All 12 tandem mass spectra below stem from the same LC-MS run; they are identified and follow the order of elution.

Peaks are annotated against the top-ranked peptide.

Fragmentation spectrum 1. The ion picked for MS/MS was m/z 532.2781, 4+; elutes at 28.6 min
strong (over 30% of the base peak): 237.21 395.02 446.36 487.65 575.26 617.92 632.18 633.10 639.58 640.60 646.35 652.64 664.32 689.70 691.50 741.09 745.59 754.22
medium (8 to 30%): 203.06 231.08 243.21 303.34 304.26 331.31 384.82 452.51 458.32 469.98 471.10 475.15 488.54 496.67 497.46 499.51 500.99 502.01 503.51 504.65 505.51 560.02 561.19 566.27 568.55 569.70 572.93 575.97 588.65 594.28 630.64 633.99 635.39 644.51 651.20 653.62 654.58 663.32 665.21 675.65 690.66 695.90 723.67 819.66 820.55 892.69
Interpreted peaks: 446.36 -> y4, 496.67 -> y9(2+), 568.55 -> b10(2+), 575.26 -> y5, 617.92 -> b11(2+), 646.35 -> y6, 691.50 -> b12(2+), 741.09 -> b13(2+), 745.59 -> y7, 892.69 -> y8
First choice: LHNQKTGQEVVFVAEPDSK
Probability: 90%

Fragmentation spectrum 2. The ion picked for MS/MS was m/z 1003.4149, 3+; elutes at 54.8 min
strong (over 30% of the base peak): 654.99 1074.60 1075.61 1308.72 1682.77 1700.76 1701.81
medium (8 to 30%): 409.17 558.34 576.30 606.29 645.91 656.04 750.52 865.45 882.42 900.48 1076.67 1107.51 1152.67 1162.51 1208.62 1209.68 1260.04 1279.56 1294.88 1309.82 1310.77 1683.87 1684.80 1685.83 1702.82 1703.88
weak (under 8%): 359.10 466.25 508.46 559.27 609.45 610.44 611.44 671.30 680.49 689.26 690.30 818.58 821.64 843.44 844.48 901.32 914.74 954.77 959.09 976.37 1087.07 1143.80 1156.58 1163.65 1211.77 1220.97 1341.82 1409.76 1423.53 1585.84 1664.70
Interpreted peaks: 409.17 -> y3, 508.46 -> y4, 576.30 -> b5-H2O, 606.29 -> y10(2+), 609.45 -> y5, 645.91 -> b16(3+), 654.99 -> y11(2+), 680.49 -> y6, 689.26 -> b6-H2O, 818.58 -> b7-H2O, 843.44 -> y7, 900.48 -> y23-H2O(3+) or y23-NH3(3+), 959.09 -> b16-H2O(2+), 1074.60 -> y9, 1075.61 -> y9 isotope, 1087.07 -> y18(2+), 1211.77 -> y10, 1308.72 -> y11, 1309.82 -> y11 isotope, 1585.84 -> b13, 1682.77 -> b14-H2O, 1683.87 -> b14-H2O isotope, 1700.76 -> b14, 1701.81 -> b14 isotope
First choice: EYEATLEDC[+57.0215]C[+57.0215]AKDDPHAC[+57.0215]YATVFDK
Probability: 90%

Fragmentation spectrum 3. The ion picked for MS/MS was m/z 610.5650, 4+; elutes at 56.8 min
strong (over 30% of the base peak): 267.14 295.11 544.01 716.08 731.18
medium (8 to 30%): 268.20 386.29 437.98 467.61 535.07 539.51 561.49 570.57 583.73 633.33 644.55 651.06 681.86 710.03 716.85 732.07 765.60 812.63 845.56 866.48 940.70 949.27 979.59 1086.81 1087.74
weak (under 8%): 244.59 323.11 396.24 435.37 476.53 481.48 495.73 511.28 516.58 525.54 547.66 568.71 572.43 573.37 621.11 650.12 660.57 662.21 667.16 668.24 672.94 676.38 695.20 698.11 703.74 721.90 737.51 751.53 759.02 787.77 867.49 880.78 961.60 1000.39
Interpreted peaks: 267.14 -> a2, 295.11 -> b2, 396.24 -> b3, 437.98 -> y7(2+), 516.58 -> y4, 544.01 -> y9(2+), 570.57 -> b9(2+), 621.11 -> b10(2+), 633.33 -> y16(3+), 644.55 -> y5, 651.06 -> y11(2+), 716.08 -> y18(3+), 731.18 -> y12(2+), 751.53 -> b6, 787.77 -> y13(2+), 866.48 -> b7, 867.49 -> b7 isotope, 880.78 -> y15(2+), 949.27 -> y16(2+), 961.60 -> b8-H2O, 979.59 -> b8, 1086.81 -> y9, 1087.74 -> y9 isotope
First choice: FFTFHADIC[+57.0215]TLPDTEKQIKK
Probability: 99%

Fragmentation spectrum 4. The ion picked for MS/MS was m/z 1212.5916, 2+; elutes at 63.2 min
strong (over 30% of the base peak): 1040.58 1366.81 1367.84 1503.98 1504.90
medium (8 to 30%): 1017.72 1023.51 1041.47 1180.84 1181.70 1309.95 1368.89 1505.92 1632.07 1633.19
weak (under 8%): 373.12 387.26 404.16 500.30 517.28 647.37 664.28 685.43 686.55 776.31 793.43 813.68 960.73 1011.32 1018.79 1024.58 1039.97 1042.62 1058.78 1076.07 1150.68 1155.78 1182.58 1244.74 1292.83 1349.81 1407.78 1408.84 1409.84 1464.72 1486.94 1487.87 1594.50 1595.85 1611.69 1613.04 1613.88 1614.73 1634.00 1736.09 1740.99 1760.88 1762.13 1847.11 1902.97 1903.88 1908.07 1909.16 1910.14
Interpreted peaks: 404.16 -> b3, 517.28 -> b4, 647.37 -> b5-NH3, 664.28 -> b5, 685.43 -> y6, 776.31 -> b6-NH3, 793.43 -> b6, 813.68 -> y7, 960.73 -> y8, 1017.72 -> y9, 1018.79 -> y9 isotope, 1040.58 -> b8-H2O, 1058.78 -> b8, 1155.78 -> y19(2+), 1180.84 -> y10, 1181.70 -> y10 isotope, 1244.74 -> b10, 1292.83 -> y11-NH3, 1309.95 -> y11, 1349.81 -> y12-NH3, 1366.81 -> y12, 1367.84 -> y12 isotope, 1407.78 -> b11, 1408.84 -> b11 isotope, 1464.72 -> b12, 1486.94 -> y13-NH3, 1487.87 -> y13-NH3 isotope, 1503.98 -> y13, 1504.90 -> y13 isotope, 1611.69 -> b13, 1632.07 -> y14, 1633.19 -> y14 isotope, 1760.88 -> y15, 1908.07 -> y16, 1909.16 -> y16 isotope
First choice: NC[+57.0215]ELFEKHGEYGFQNALIVR
Probability: 99%

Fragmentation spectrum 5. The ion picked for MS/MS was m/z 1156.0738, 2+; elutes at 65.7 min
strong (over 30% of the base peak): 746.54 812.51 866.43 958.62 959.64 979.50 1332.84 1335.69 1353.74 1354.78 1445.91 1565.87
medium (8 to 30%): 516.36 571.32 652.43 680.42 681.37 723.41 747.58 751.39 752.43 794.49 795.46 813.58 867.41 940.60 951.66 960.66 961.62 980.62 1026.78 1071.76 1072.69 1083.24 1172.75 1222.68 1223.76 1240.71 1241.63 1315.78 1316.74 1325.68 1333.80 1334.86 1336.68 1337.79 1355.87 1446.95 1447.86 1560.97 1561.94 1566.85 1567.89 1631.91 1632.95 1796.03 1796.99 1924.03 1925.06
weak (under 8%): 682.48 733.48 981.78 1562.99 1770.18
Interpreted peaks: 516.36 -> y4, 652.43 -> a5, 680.42 -> b5, 723.41 -> a6, 733.48 -> b6-H2O, 746.54 -> y6, 747.58 -> y6 isotope, 751.39 -> b6, 752.43 -> b6 isotope, 866.43 -> b7, 867.41 -> b7 isotope, 940.60 -> y8-H2O, 951.66 -> a8, 958.62 -> y8, 959.64 -> y8 isotope, 979.50 -> b8, 980.62 -> b8 isotope, 1026.78 -> b17(2+), 1071.76 -> y9, 1072.69 -> y9 isotope, 1172.75 -> y10, 1222.68 -> b10-H2O, 1223.76 -> b10-H2O isotope, 1240.71 -> b10, 1241.63 -> b10 isotope, 1315.78 -> y11-NH3, 1325.68 -> a11, 1332.84 -> y11, 1333.80 -> y11 isotope, 1335.69 -> b11-H2O, 1336.68 -> b11-H2O isotope, 1353.74 -> b11, 1354.78 -> b11 isotope, 1445.91 -> y12, 1446.95 -> y12 isotope, 1560.97 -> y13, 1561.94 -> y13 isotope, 1565.87 -> b13, 1566.85 -> b13 isotope, 1631.91 -> y14, 1632.95 -> y14 isotope, 1796.03 -> b15, 1796.99 -> b15 isotope, 1924.03 -> b16, 1925.06 -> b16 isotope
First choice: FFTFHADIC[+57.0215]TLPDTEKQIK
Probability: 99%

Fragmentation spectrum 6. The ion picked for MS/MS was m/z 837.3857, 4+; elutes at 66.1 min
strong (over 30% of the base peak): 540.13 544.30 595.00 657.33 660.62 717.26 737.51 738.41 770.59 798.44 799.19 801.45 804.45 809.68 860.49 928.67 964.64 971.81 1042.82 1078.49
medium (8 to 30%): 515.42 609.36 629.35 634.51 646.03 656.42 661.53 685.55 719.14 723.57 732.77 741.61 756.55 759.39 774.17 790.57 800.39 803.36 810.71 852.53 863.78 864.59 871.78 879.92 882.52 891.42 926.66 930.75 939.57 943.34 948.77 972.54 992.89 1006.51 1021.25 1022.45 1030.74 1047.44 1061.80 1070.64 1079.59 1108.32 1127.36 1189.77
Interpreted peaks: 660.62 -> y11(2+), 737.51 -> y6, 774.17 -> b6, 798.44 -> y13(2+), 852.53 -> y7, 871.78 -> y14(2+), 1030.74 -> y17(2+), 1078.49 -> y9, 1079.59 -> y9 isotope
First choice: EC[+57.0215]EEIIRNGGETSEM[+15.9949]YLIQPEDSSKPYR
Probability: 98%

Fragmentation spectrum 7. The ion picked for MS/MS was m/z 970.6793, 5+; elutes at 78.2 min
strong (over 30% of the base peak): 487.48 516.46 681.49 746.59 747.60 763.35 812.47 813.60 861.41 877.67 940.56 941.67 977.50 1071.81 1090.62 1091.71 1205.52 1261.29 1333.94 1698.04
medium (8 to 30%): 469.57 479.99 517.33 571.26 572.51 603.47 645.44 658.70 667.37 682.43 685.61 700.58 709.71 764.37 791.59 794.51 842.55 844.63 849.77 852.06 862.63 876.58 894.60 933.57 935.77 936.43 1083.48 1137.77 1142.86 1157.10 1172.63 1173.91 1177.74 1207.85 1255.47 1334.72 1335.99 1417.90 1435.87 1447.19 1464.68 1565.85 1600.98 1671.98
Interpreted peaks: 479.99 -> y8(2+), 516.46 -> y4, 603.47 -> b10(2+), 645.44 -> y5, 746.59 -> y6, 747.60 -> y6 isotope, 763.35 -> b6, 844.63 -> y7-NH3, 849.77 -> b14(2+), 861.41 -> y7, 876.58 -> b7, 977.50 -> b8, 1071.81 -> y9, 1090.62 -> b9, 1091.71 -> b9 isotope, 1172.63 -> y10, 1177.74 -> a10, 1205.52 -> b10, 1261.29 -> b21-H2O(2+), 1435.87 -> b12, 1464.68 -> y24(2+), 1600.98 -> b26-H2O(2+), 1698.04 -> b14
First choice: RPC[+57.0215]FSDLTLDETYVPKPFDEKFFTFHADIC[+57.0215]TLPDTEKQIK
Probability: 90%

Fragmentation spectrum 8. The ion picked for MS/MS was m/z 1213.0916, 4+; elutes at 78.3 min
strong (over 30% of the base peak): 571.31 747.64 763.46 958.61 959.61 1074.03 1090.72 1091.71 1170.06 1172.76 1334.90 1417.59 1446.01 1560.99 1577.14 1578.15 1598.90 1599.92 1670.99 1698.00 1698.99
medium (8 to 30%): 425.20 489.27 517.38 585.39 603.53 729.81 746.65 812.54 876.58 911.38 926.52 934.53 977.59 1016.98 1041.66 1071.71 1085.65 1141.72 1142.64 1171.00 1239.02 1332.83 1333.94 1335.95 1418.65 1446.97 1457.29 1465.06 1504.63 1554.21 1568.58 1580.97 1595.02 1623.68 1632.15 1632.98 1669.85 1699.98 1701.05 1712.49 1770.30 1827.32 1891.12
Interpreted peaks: 489.27 -> b8(2+), 603.53 -> b10(2+), 746.65 -> y6, 763.46 -> b6, 876.58 -> b7, 958.61 -> y8, 977.59 -> b8, 1071.71 -> y9, 1090.72 -> b9, 1141.72 -> b19(2+), 1172.76 -> y10, 1332.83 -> y11, 1333.94 -> y11 isotope, 1334.90 -> b11 or b22-H2O(2+), 1417.59 -> b23(2+), 1446.01 -> y12, 1446.97 -> y12 isotope, 1560.99 -> y13, 1577.14 -> y26(2+), 1580.97 -> b13-H2O, 1598.90 -> b13, 1599.92 -> b13 isotope, 1632.15 -> y14, 1632.98 -> y14 isotope, 1698.00 -> b14
First choice: RPC[+57.0215]FSDLTLDETYVPKPFDEKFFTFHADIC[+57.0215]TLPDTEKQIK
Probability: 90%

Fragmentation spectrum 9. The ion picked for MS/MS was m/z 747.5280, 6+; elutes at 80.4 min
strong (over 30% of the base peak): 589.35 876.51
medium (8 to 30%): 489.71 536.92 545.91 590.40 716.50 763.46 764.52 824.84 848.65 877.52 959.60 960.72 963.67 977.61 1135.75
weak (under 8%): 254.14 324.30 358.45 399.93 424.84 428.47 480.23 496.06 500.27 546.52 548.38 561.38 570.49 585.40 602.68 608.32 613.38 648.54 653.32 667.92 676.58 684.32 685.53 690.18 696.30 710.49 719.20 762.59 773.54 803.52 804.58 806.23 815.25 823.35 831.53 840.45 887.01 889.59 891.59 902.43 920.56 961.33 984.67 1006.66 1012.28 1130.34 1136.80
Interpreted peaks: 489.71 -> b8(2+), 536.92 -> b9-H2O(2+), 545.91 -> b9(2+), 561.38 -> b4, 589.35 -> y5, 590.40 -> y5 isotope, 648.54 -> b5, 667.92 -> b11(2+), 763.46 -> b6, 764.52 -> b6 isotope, 803.52 -> y7, 824.84 -> y14(2+), 876.51 -> b7, 877.52 -> b7 isotope, 959.60 -> b8-H2O, 960.72 -> b8-H2O isotope, 963.67 -> y8, 977.61 -> b8, 1135.75 -> b28(3+)
First choice: RPC[+57.0215]FSDLTLDETYVPKPFDEKFFTFHADIC[+57.0215]TLPDTEK
Probability: 90%

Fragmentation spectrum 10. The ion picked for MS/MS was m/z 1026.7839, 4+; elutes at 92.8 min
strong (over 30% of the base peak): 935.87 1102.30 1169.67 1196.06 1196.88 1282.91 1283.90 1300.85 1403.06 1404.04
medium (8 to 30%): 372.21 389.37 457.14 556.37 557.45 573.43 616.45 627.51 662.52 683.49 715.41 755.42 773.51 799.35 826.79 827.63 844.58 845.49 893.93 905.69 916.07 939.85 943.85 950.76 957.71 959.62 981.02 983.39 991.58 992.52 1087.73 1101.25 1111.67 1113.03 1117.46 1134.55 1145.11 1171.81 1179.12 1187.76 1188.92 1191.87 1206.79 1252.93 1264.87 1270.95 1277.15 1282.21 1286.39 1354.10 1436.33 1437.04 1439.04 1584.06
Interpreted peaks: 372.21 -> b3-NH3, 389.37 -> b3 or y3-H2O, 556.37 -> b5-NH3, 573.43 -> b5, 616.45 -> a6, 627.51 -> b6-NH3, 662.52 -> y6, 773.51 -> b7, 844.58 -> b8, 905.69 -> y8, 935.87 -> y25(3+), 957.71 -> b9, 1111.67 -> y30(3+), 1145.11 -> y20(2+), 1169.67 -> b11-H2O, 1187.76 -> b11, 1196.06 -> y21(2+), 1282.91 -> b12-H2O, 1283.90 -> b12-H2O isotope, 1300.85 -> b12, 1403.06 -> y25(2+)
First choice: QFLLAAEAIDDIPFGITSNSDVFSKYQLDKDGVVLFK
Probability: 90%

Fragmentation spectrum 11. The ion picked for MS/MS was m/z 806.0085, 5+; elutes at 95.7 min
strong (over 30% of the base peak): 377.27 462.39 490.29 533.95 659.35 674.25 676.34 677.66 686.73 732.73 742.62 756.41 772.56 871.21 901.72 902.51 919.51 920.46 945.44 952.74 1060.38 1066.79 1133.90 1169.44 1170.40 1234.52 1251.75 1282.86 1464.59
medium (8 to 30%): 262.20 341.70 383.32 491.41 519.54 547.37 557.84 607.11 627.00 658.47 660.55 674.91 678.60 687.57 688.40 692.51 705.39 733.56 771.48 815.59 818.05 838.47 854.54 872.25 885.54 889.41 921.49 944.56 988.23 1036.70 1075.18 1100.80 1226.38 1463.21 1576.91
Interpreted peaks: 262.20 -> b2, 377.27 -> b3, 490.29 -> b4, 491.41 -> b4 isotope, 547.37 -> b5, 557.84 -> y9(2+), 658.47 -> b6-H2O, 676.34 -> b6, 686.73 -> y11(2+), 756.41 -> y18(3+), 871.21 -> y14(2+), 902.51 -> b8-NH3, 919.51 -> b8, 920.46 -> b8 isotope, 952.74 -> y15(2+), 1036.70 -> y26(3+), 1060.38 -> y17(2+), 1066.79 -> b9, 1133.90 -> y18(2+), 1169.44 -> y19(2+), 1251.75 -> b11, 1576.91 -> b14
First choice: FNDLGEENFQGLVLIAFSQYLQQC[+57.0215]PFDEHVKLVK
Probability: 99%

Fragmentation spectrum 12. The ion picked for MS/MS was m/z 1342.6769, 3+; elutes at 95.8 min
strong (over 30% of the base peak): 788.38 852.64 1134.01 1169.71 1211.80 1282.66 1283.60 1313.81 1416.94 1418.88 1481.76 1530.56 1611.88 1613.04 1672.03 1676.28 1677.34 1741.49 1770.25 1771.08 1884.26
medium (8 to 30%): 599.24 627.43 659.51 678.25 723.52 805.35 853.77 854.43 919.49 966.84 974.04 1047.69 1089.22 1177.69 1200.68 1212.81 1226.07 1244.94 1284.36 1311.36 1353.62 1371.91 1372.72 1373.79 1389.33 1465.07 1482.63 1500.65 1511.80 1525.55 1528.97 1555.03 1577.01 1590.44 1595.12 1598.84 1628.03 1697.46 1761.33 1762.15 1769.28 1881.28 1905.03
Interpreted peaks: 723.52 -> y6, 805.35 -> b7, 852.64 -> y7, 853.77 -> y7 isotope, 919.49 -> b8, 1134.01 -> y18(2+), 1177.69 -> b10-NH3, 1211.80 -> y10, 1212.81 -> y10 isotope, 1226.07 -> y20(2+), 1282.66 -> y21(2+), 1371.91 -> y11, 1372.72 -> y11 isotope, 1416.94 -> y24(2+), 1530.56 -> b26(2+), 1577.01 -> b14, 1628.03 -> y13, 1672.03 -> b15-H2O, 1676.28 -> y28(2+), 1769.28 -> y30(2+), 1770.25 -> b30(2+)
First choice: FNDLGEENFQGLVLIAFSQYLQQC[+57.0215]PFDEHVKLVK
Probability: 90%

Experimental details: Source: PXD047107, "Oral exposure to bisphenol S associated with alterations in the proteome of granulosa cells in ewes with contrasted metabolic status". Species of origin: Ovis aries. The study examines how chronic oral bisphenol S exposure (0 or 50 µg/kg/day) affects the granulosa cell proteome of ewes on restricted or well-fed diets, in a 2x2 design with 4 pooled biological replicates per group. Granulosa cells lysed in SDS buffer; 50 µg protein run on SDS-PAGE, cut into 4 strips, in-gel reduced, alkylated, trypsin digested, C18 cleaned; nanoLC (C18, 90 min gradient) on LTQ Orbitrap Velos Pro, positive DDA top-20 CID. Conditions of this sample: strain: Ile-de-France; material: granulosa cells from preovulatory follicles; fraction: gel band 2. The proteins had been digested by trypsin. Instrument of acquisition: LTQ Orbitrap Velos. Fragment masses are of low resolution, good to about 0.5 m/z.